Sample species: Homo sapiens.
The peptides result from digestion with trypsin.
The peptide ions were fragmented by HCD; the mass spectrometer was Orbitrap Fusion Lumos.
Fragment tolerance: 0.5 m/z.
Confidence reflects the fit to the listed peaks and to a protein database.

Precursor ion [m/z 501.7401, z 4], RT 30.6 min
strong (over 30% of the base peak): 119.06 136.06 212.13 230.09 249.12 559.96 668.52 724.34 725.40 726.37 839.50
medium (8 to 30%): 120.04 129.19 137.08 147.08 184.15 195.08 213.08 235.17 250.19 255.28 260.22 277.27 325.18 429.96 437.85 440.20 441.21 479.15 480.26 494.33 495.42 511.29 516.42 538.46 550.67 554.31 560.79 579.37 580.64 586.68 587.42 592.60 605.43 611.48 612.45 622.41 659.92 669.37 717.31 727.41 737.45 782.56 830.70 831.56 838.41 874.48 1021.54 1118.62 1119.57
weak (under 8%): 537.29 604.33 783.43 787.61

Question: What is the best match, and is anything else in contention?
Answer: TQPNLDNCPFHDQPHLK
ID confidence: 0.99

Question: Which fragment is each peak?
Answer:
147.08 y1
212.13 b2-H2O
230.09 b2
260.22 y2
437.85 y7 2+
494.33 y4
495.42 y4 isotope
511.29 y8 2+
537.29 b5-NH3
554.31 b5
559.96 y9 2+
592.60 y15 3+
604.33 y5-H2O
611.48 y10 2+
622.41 y5
668.52 y11 2+
737.45 y6
782.56 y13 2+
783.43 b7
839.50 y14 2+
874.48 y7
1021.54 y8
1118.62 y9
1119.57 y9 isotope

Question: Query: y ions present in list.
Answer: y1, y2, y4, y5, y6, y7, y8, y9, y10, y11, y13, y14 and y15.

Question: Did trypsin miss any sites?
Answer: No missed cleavages.

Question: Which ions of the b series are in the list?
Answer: b2, b5 and b7.

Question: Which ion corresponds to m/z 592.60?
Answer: m/z 592.60 is y15 3+: the last 15 residues (PNLDNCPFHDQPHLK), charge 3+.